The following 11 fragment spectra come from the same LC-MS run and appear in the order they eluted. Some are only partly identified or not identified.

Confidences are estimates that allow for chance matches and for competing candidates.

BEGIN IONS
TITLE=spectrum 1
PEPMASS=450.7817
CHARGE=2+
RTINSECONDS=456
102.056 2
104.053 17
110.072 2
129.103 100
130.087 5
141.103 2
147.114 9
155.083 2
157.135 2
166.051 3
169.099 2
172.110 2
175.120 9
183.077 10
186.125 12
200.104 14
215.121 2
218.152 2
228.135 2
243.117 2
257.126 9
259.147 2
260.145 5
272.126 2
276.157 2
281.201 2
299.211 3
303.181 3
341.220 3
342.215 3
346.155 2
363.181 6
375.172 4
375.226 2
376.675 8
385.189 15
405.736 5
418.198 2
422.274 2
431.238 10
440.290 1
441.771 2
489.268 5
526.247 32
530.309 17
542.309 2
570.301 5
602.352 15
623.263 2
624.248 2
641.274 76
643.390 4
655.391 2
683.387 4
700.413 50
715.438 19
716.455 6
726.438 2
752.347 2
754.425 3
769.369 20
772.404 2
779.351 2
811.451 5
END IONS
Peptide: GKILNVEK
Posterior probability: 0.90
Alternative assignments: none
Fragment annotation: 147.114 is y1 | 276.157 is y2 | 375.226 is y3 | 489.268 is y4 | 602.352 is y5 | 715.438 is y6 | 422.274 is y7^2 | 186.125 is b2 | 299.211 is b3 | 129.103 is y1-H2O | 130.087 is y1-NH3 | 169.099 is b2-NH3 | 281.201 is b3-H2O | 441.771 is p-H2O^2 | 102.056 is imm(E)
Probably co-isolated: AQGLVQAGR (2+, m/z 450.26): 175.120 is y1 | 200.104 is b2 | 257.126 is b3 | 303.181 is y3 | 431.238 is y4 | 530.309 is y5 | 643.390 is y6 | 700.413 is y7

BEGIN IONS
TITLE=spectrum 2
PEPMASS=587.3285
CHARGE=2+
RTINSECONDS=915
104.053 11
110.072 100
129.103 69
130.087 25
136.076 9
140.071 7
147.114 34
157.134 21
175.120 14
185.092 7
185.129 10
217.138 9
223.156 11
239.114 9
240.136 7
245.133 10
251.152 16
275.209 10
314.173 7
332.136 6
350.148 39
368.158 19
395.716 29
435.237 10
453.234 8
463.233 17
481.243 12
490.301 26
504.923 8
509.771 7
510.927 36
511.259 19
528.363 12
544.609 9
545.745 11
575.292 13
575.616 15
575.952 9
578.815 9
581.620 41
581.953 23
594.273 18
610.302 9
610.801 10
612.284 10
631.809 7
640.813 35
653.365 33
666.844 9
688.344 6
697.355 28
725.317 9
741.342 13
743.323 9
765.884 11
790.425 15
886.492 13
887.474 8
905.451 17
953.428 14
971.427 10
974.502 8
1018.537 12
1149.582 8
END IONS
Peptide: MREIEQVIR
Posterior probability: 0.90
Alternative assignments: none
Fragment annotation: 175.120 is y1 | 886.492 is y7 | 314.173 is y5-NH3^2 | 435.237 is y7-NH3^2 | 578.815 is p-NH3^2 | 104.053 is imm(M)
Probably co-isolated: ETHLMMLDHYSQKK (3+, m/z 587.62): 147.114 is y1 | 275.209 is y2 | 368.158 is b3 | 481.243 is b4 | 490.301 is y4 | 612.284 is b5 | 653.365 is y5 | 743.323 is b6 | 790.425 is y6 | 905.451 is y7 | 971.427 is b8 | 1018.537 is y8

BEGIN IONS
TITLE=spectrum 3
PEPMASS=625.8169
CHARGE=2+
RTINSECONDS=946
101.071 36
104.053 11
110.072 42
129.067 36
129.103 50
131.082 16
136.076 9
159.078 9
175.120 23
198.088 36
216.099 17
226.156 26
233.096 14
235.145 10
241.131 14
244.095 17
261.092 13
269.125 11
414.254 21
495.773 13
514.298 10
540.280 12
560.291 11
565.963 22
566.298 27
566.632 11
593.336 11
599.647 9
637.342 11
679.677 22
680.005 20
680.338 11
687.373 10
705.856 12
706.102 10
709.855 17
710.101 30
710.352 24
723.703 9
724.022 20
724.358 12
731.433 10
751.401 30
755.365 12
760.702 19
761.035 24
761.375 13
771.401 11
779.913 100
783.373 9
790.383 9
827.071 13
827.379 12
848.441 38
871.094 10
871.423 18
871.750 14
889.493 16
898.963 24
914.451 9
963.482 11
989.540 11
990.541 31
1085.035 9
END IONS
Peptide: METGTWERIK
Posterior probability: 0.90
Alternative assignments: none
Fragment annotation: 889.493 is y7 | 990.541 is y8 | 495.773 is y8^2 | 560.291 is y9^2 | 261.092 is b2 | 129.103 is y1-H2O | 233.096 is a2 | 104.053 is imm(M)

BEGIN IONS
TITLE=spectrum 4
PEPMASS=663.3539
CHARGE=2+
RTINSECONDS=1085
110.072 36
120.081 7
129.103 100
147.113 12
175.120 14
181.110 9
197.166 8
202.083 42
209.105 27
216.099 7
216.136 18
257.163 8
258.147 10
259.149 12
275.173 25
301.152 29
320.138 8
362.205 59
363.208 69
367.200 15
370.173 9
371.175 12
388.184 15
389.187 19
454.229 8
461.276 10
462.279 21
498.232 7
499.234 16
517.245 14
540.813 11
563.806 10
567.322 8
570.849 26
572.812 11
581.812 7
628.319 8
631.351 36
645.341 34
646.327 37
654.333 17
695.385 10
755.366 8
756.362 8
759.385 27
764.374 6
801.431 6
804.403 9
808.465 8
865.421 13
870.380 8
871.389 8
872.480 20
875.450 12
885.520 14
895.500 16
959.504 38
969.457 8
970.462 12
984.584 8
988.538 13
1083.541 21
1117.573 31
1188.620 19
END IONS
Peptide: M[+15.9949]INRIDLSKGY
Posterior probability: 0.90
Alternative assignments: none
Fragment annotation: 367.200 is y3 | 454.229 is y4 | 567.322 is y5 | 759.385 is b6 | 872.480 is b7 | 959.504 is b8 | 572.812 is b10^2 | 695.385 is b6-CH4SO | 895.500 is b8-CH4SO | 563.806 is b10-H2O^2 | 631.351 is p-CH4SO^2 | 654.333 is p-H2O^2
Probably co-isolated: HAELAEQLGMAR (2+, m/z 663.33): 175.120 is y1 | 209.105 is b2 | 804.403 is y7 | 875.450 is y8 | 1117.573 is y10 | 1188.620 is y11

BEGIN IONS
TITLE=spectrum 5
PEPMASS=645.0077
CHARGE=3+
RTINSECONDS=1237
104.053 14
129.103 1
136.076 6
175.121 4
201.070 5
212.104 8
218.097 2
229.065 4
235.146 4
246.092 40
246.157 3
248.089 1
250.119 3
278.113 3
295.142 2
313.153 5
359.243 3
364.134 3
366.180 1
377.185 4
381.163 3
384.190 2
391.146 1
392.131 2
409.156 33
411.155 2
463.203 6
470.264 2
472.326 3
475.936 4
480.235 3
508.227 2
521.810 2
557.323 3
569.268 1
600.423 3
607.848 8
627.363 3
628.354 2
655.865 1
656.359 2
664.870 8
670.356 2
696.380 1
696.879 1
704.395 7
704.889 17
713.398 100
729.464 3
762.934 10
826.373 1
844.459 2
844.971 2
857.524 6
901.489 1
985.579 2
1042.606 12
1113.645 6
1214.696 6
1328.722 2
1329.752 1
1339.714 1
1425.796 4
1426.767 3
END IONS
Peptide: MQM[+15.9949]TEGIANRIAELIAR
Posterior probability: 0.80
Alternative assignments: M[+15.9949]QMTEGIANRIAELIAR (confidence 0.10)
Fragment annotation, taking the likeliest candidate: 175.121 is y1 | 246.157 is y2 | 359.243 is y3 | 472.326 is y4 | 901.489 is y16^2 | 104.053 is imm(M)

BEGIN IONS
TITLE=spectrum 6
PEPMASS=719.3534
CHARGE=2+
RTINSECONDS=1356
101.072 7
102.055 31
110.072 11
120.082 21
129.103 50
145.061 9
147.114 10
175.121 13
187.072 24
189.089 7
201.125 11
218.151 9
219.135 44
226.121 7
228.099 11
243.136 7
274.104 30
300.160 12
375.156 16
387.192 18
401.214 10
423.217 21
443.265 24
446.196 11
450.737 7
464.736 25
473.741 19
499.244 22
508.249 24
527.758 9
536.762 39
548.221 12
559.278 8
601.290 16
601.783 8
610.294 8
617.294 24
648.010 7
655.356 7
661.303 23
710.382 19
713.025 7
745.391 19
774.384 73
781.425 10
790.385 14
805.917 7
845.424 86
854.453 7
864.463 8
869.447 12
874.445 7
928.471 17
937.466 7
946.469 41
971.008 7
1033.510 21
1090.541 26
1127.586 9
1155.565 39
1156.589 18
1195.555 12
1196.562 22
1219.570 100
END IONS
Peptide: M[+15.9949]REDLLATSGELS
Posterior probability: 0.99
Alternative assignments: none
Fragment annotation: 219.135 is y2 | 548.221 is b4 | 661.303 is b5 | 774.384 is b6 | 845.424 is b7 | 423.217 is b7^2 | 946.469 is b8 | 473.741 is b8^2 | 1033.510 is b9 | 1090.541 is b10 | 1219.570 is b11 | 610.294 is b11^2 | 201.125 is y2-H2O | 387.192 is y4-H2O | 781.425 is b7-CH4SO | 928.471 is b8-H2O | 464.736 is b8-H2O^2 | 508.249 is b9-H2O^2 | 536.762 is b10-H2O^2 | 601.290 is b11-H2O^2 | 601.783 is b11-NH3^2 | 145.061 is int(SG) | 187.072 is int(GE) | 189.089 is int(TS) | 243.136 is int(EL) | 274.104 is int(SGE) | 300.160 is int(GEL) | 375.156 is int(TSGE) | 102.055 is imm(E)
Probably co-isolated: RQMSVSTFEEITKSEPER (3+, m/z 718.69): 175.121 is y1 | 617.294 is y5 | 745.391 is y6 | 937.466 is b8 | 1195.555 is b10

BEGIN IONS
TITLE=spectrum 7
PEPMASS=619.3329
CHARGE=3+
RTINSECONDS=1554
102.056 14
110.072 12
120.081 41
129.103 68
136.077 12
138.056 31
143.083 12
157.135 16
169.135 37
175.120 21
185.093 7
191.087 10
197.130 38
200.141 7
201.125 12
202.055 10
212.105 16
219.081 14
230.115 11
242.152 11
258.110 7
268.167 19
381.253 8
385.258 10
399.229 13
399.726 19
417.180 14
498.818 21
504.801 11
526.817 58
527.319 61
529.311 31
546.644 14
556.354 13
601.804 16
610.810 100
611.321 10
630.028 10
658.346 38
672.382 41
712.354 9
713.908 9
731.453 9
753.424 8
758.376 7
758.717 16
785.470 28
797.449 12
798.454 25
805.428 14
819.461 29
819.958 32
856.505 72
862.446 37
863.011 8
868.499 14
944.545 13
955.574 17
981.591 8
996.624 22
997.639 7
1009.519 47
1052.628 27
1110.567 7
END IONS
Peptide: AM[+15.9949]PNTSSAVLHSVTGLVR
Posterior probability: 0.85
Alternative assignments: anything else (confidence 0.15)
Fragment annotation: 175.120 is y1 | 731.453 is y7 | 868.499 is y8 | 981.591 is y9 | 713.908 is y14^2 | 819.461 is y16^2 | 546.644 is y16^3 | 219.081 is b2 | 191.087 is a2 | 110.072 is imm(H) | 819.958 is y16^2 iso1
Probably co-isolated: QTFGFEGSPLR (2+, m/z 619.81): 230.115 is b2 | 385.258 is y3 | 529.311 is y5 | 805.428 is y7 | 862.446 is y8 | 1009.519 is y9 | 1110.567 is y10

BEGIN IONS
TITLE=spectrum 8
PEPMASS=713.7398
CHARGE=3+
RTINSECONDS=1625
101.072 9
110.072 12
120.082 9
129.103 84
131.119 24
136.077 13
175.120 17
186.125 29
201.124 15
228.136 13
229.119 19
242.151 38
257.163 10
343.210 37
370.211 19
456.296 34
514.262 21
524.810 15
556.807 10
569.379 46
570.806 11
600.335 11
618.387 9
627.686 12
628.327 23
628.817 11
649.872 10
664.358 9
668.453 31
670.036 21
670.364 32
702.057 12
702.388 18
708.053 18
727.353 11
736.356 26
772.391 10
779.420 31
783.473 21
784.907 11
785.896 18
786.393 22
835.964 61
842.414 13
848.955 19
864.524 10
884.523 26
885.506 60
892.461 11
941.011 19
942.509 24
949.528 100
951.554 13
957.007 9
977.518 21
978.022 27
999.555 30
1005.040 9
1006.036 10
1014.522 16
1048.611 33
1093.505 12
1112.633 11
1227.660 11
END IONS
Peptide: LQQVLQMVKDRIQQQQR
Posterior probability: 0.90
Alternative assignments: none
Fragment annotation: 175.120 is y1 | 600.335 is y9^2 | 649.872 is y10^2 | 779.420 is y12^2 | 835.964 is y13^2 | 885.506 is y14^2 | 949.528 is y15^2 | 242.151 is b2 | 370.211 is b3 | 941.011 is y15-NH3^2 | 1005.040 is y16-NH3^2 | 708.053 is p-NH3^3 | 101.072 is imm(Q)
Probably co-isolated: GKAWKFGHDIDTDVIIPAR (3+, m/z 713.72): 186.125 is b2 | 257.163 is b3 | 343.210 is y3 | 456.296 is y4 | 569.379 is y5 | 668.453 is y6 | 783.473 is y7 | 884.523 is y8 | 999.555 is y9 | 1112.633 is y10 | 1227.660 is y11

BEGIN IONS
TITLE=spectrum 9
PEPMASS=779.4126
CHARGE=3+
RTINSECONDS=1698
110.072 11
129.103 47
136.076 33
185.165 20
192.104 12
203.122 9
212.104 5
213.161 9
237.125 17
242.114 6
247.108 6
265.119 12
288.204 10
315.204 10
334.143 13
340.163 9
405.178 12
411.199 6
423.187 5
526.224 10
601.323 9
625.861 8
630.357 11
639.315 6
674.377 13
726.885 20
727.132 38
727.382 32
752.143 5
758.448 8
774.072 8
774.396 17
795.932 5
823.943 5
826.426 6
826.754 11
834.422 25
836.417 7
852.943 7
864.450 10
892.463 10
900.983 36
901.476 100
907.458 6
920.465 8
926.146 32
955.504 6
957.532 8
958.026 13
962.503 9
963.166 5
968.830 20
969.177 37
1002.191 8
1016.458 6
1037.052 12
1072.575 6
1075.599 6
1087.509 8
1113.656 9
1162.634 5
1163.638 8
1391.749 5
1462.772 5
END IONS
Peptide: YTSALPNQADLSLKPMGTGPFK
Posterior probability: 0.90
Alternative assignments: none
Fragment annotation: 834.422 is y8 | 1075.599 is y10 | 1162.634 is y11 | 265.119 is b2 | 423.187 is b4 | 129.103 is y1-H2O | 892.463 is y17-NH3^2 | 247.108 is b2-H2O | 334.143 is b3-H2O | 405.178 is b4-H2O | 237.125 is a2 | 340.163 is int(PNQ) | 411.199 is int(PNQA) | 526.224 is int(PNQAD) | 639.315 is int(PNQADL) | 136.076 is imm(Y)

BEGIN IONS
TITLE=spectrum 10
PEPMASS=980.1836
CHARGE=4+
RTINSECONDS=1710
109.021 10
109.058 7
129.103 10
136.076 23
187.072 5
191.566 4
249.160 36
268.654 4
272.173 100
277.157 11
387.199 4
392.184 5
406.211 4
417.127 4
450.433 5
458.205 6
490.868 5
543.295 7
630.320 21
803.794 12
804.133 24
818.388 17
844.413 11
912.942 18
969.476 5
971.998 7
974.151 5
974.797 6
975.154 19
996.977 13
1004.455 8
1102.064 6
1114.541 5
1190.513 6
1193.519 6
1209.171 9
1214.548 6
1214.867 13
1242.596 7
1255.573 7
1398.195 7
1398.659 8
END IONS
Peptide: LYDGEDVEGFNQKDLKDLM[+15.9949]QEGDEEGEGMSGVDPR
Posterior probability: 0.60
Alternative assignments: anything else (confidence 0.40)
Fragment annotation: 272.173 is y2 | 387.199 is y3 | 543.295 is y5 | 630.320 is y6 | 818.388 is y8 | 1004.455 is y10 | 277.157 is b2 | 392.184 is b3 | 249.160 is a2 | 187.072 is int(GE) | 417.127 is int(DGED) | 136.076 is imm(Y)

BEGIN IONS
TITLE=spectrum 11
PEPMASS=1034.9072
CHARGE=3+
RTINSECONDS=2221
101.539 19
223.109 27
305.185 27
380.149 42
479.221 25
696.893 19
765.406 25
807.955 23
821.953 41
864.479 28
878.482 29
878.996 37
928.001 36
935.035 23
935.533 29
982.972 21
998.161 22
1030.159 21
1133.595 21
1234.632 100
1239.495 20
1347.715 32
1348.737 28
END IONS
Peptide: SYEVLQREKPDALLILGDTNSALSAISAK
Posterior probability: 0.90
Alternative assignments: none
Fragment annotation: 305.185 is y3 | 1234.632 is y13 | 1347.715 is y14 | 380.149 is b3 | 479.221 is b4 | 1133.595 is b9 | 765.406 is b13^2 | 821.953 is b14^2 | 878.482 is b15^2 | 935.035 is b16^2 | 928.001 is y19-H2O^2 | 223.109 is a2 | 935.533 is b16^2 iso1

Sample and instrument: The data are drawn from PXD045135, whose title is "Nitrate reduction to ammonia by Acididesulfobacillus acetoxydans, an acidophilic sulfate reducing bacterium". Organism: Acididesulfobacillus acetoxydans. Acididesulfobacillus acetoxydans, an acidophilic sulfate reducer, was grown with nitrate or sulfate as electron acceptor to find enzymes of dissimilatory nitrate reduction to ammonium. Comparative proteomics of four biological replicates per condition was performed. The sample: strain: DSM 29876; material: cells; medium: anoxic basal medium with glycerol and yeast extract; time: mid-exponential phase; treatment: sulfate as electron acceptor (20 mM sulfate). Peptides were produced with trypsin as the protease. How were the spectra acquired? On Orbitrap Exploris 480, using HCD.